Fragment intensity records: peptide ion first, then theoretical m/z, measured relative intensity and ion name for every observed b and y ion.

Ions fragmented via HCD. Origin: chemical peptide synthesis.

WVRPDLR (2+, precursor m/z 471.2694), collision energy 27
175.119;6 = y1, 286.155;1 = b2, 288.203;100 = y2, 442.256;4 = b3
500.283;3 = y4, 654.336;94 = b5, 767.420;2 = b6

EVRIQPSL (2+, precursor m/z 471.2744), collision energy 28
132.102;12 = y1, 219.134;6 = y2, 229.118;2 = b2, 313.685;9 = b5++
316.187;43 = y3, 362.211;6 = b6++, 385.219;4 = b3, 405.727;6 = b7++
498.303;6 = b4, 626.362;100 = b5, 713.430;5 = y6, 810.447;17 = b7

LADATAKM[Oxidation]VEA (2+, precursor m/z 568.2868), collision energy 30
185.128;94 = b2, 219.098;18 = y2, 300.155;81 = b3, 371.193;16 = b4
383.194;4 = y7++, 409.707;22 = b8++, 459.242;5 = b9++, 465.201;8 = y4
472.240;10 = b5, 523.763;9 = b10++, 543.277;10 = b6, 593.296;25 = y5
664.333;30 = y6, 671.372;14 = b7, 765.381;39 = y7, 818.408;46 = b8
836.418;25 = y8, 917.476;54 = b9, 951.445;100 = y9, 1046.519;5 = b10

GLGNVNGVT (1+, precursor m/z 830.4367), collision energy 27
120.066;1 = y1, 171.113;10 = b2, 219.134;3 = y2, 228.134;3 = b3
342.177;32 = b4, 390.198;12 = y4, 441.246;100 = b5, 489.267;11 = y5
555.289;27 = b6, 603.310;2 = y6, 612.310;38 = b7, 660.331;9 = y7
711.378;95 = b8, 773.415;1 = y8